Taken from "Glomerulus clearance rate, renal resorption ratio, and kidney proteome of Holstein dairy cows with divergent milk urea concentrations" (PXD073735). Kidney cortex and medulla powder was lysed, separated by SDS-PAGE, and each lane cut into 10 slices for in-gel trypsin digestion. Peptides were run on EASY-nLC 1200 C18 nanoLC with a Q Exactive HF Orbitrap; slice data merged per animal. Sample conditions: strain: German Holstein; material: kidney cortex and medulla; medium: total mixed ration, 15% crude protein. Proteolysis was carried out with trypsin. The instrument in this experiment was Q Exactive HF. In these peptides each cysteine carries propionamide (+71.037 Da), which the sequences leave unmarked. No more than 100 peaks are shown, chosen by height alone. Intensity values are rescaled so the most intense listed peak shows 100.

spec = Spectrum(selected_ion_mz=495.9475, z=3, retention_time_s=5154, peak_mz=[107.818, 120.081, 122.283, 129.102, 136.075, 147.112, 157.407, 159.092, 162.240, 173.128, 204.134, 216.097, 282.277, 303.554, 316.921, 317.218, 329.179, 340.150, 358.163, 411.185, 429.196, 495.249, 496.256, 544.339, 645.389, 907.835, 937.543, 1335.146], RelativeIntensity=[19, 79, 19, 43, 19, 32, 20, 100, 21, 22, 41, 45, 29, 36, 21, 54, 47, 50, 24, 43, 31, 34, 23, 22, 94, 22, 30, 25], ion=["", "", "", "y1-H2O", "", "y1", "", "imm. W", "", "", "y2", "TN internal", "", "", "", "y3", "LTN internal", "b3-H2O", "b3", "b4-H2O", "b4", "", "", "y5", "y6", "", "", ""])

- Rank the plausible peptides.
  EDLALWLTNLLGK (very high, 99%)